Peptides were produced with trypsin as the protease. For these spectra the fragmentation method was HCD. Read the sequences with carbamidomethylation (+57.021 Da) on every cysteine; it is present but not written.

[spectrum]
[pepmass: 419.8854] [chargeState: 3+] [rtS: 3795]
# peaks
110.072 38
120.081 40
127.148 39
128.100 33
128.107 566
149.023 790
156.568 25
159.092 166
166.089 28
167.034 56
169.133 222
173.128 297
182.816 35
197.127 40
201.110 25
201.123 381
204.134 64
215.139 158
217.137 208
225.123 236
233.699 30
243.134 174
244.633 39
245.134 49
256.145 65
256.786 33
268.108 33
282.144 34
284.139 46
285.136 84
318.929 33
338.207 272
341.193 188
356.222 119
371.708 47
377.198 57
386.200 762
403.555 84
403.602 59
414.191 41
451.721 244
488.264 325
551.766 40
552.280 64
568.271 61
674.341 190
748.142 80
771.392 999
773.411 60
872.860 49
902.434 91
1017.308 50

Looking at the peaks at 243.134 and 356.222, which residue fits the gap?
The gap comes to 113.088. The residue that fits is leucine or isoleucine (L/I), residue mass 113.084.

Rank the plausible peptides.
{"[+42.0106]-LSLMPWFHGK": "99%"}

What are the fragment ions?
110.072 [H immonium], 120.081 [F immonium], 128.107 [a1], 159.092 [W immonium], 173.128 [internal SL-CO], 201.123 [internal SL], 204.134 [y2], 215.139 [a2], 217.137 [internal LM-CO], 225.123 [b2-H2O], 243.134 [b2], 244.633 [y4²⁺], 245.134 [internal LM], 256.145 [internal PW-CO], 284.139 [internal PW], 285.136 [internal FH], 338.207 [b3-H2O], 341.193 [y3], 356.222 [b3], 386.200 [y6²⁺], 451.721 [y7²⁺], 488.264 [y4], 568.271 [internal PWFH], 674.341 [y5], 771.392 [y6], 902.434 [y7]

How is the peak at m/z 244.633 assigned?
The signal at m/z 244.633 is annotated y4²⁺: the last 4 residues (FHGK), charge 2+.

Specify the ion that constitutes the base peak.
m/z 771.392 is identified as y6, representing the last 6 residues (PWFHGK), charge 1+.

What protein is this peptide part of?
Megakaryocyte-associated tyrosine-protein kinase (MATK, P42679), residues 117 to 126 (not unique: other genes encoding it, 1).

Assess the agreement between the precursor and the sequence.
Calc. m/z 419.8865, error -2.6 ppm.